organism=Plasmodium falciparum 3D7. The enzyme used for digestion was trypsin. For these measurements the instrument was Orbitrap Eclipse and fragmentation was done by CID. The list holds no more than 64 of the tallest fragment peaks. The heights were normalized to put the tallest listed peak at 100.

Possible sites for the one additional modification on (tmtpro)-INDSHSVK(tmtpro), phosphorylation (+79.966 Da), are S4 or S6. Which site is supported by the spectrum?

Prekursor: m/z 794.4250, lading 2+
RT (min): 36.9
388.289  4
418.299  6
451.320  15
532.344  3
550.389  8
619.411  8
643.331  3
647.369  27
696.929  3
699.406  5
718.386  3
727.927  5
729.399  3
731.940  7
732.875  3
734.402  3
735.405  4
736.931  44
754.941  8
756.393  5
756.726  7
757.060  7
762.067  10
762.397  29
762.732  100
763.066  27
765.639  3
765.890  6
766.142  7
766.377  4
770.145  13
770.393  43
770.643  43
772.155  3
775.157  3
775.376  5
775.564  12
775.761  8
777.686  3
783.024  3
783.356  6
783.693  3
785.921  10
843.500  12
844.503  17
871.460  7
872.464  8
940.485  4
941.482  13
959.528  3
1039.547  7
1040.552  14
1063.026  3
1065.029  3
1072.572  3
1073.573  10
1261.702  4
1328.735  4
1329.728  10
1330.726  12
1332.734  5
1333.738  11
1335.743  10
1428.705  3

b4 at 734.402 and b5 at 871.460: consistent with S6, not with S4. The site is S6: (tmtpro)-INDSHS(ph)VK(tmtpro).

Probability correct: 99%
Marked peaks: 451.320: y1 | 550.389: y2 | 941.482: y5 | 418.299: b1 | 532.344: b2 | 647.369: b3 | 734.402: b4 | 871.460: b5 | 619.411: y3-H3PO4 | 843.500: y5-H3PO4 | 1072.572: y7-H3PO4 | 940.485: b6-H3PO4 | 1039.547: b7-H3PO4